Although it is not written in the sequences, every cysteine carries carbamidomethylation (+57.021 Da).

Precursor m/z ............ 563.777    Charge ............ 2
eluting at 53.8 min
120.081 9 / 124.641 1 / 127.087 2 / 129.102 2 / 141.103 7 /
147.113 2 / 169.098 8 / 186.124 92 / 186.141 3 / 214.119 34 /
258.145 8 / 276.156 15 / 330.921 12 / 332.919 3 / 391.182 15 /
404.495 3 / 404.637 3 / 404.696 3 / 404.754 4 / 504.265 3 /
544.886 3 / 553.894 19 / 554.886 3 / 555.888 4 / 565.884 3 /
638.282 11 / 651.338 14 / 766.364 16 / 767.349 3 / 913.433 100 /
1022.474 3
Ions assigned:
  913.433 y7
  186.124 a2
  214.119 b2
  766.364 y6
  391.182 y3
  276.156 y2
  651.338 y5
  120.081 Imm-F
  258.145 y2-H2O
  504.265 y4
  129.102 y1-H2O
  147.113 y1
Putative peptide: NVFDFLN[+0.9840]EK
Match confidence: high, 99%
Molecular formula: C52H75N11O17
From protein: Zinc finger CCCH-type with G patch domain-containing protein (ZGPAT, Q8N5A5)
Taxon: Homo sapiens
Order not fixed by the main ion series: N1-V2

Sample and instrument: Origin (species): Homo sapiens. The proteins underwent trypsin digestion. Fragmentation was done with HCD.